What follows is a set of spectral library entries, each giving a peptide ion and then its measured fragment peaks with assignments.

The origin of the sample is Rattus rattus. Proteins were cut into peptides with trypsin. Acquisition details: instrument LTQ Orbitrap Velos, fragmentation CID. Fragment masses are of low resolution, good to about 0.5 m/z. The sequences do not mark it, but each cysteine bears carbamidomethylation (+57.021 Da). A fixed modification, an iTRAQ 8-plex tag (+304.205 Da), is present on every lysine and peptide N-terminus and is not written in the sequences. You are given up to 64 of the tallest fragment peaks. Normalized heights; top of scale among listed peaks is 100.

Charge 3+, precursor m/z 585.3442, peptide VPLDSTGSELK
201.22 7
219.25 5
305.34 4
326.31 4
376.51 5
403.70 8
404.43 100 b1
405.41 14 b1 13C
441.45 4
450.28 15 b6-H2O++
451.41 91 y1
452.41 13 y1 13C
456.28 7
478.78 15 b7-H2O++
479.51 6
490.10 5
506.98 4
508.37 4
516.54 6
522.28 4
525.51 6
531.46 6 b8++
540.28 8
553.01 6
564.44 5 y2
596.04 10 b9++
597.09 4
614.46 17 b3
615.46 4 b3 13C
640.30 6
643.31 4
646.08 8
652.67 12 b10++
658.25 6
666.82 4
675.83 11 y10++
676.55 10
693.56 7 y3
695.52 4
720.39 6
725.71 19
726.59 6
729.53 9 b4
730.54 4 b4 13C
751.35 5
767.76 8
768.74 15
769.45 18
770.42 6
780.59 7 y4
787.43 15
788.46 5
791.35 6
816.46 4 b5
819.59 4 y5-H2O
837.58 8 y5
843.57 5
899.54 5 b6-H2O
900.52 15
901.55 8
917.59 4 b6
974.62 4 b7
1132.58 4
1190.66 5 b9
Posterior probability: 99%

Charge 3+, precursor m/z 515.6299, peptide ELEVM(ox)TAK
219.23 4
281.35 3
292.24 4
305.32 4
312.48 4
330.51 5
338.82 5
344.97 4
371.73 10
376.92 37 y4-H2O++
385.77 7 y4++
388.43 7 b4++
402.74 4
426.48 35 y5-H2O++
427.37 3
434.36 22 b1
435.59 15
450.35 5
451.42 100 y1
452.50 15 y1 13C
453.54 3
461.91 30 b5++
470.55 3
480.38 6
482.49 5
484.25 17
487.56 3
488.48 34
489.38 8
522.37 20 y2
523.43 3 y2 13C
524.78 5
529.73 4
538.94 48 b7-H2O++
547.47 31 b2
548.42 8 b2 13C
552.45 4
562.37 7
579.45 18
605.45 9 y3-H2O
612.15 3
620.79 5
621.44 7
623.46 27 y3
624.47 6 y3 13C
633.48 3
662.23 3
663.20 5
663.86 3
664.48 5
675.61 6
676.45 70 b3
677.43 14 b3 13C
742.54 6
752.52 18 y4-H2O
753.59 3 y4-H2O 13C
757.49 4 b4-H2O
770.48 8 y4
775.54 35 b4
776.56 12 b4 13C
804.53 28
922.53 7 b5
923.53 3 b5 13C
967.62 3
Posterior probability: 99%

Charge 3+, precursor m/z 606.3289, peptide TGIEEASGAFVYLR
288.37 19 y2
305.36 9
353.45 8
388.49 10
404.46 13
417.73 22
426.43 9
451.28 86 y3
452.49 13
453.26 42
458.27 7
473.31 8
478.85 7
482.64 8
483.41 11
484.15 7
487.85 15 b7-H2O++
490.71 8
491.48 11
496.77 19 b7++
502.24 7
507.32 9
516.20 85
525.22 10 b8++
534.33 8
535.37 14
545.28 7
548.32 10
550.34 71 y4
551.49 20 y4 13C
560.56 40 b9++
561.37 14
571.04 8
576.41 21 b3
620.45 9
625.50 10 b10-H2O++
632.26 8
633.67 13
634.42 33 b10++
661.42 10
679.73 14
683.70 45 b11++
697.46 100 y5
698.44 18 y5 13C
703.12 10
705.46 21 b4
738.93 8
742.68 10
756.21 14
765.37 31 b12++
768.52 31 y6
787.82 8
802.97 14
810.64 10
821.67 17
822.59 9
825.58 56 y7
834.63 40 b5
880.25 8
905.54 12 b6
912.67 19 y8
922.70 8
992.49 8 b7
1120.70 13 b9
Posterior probability: 99%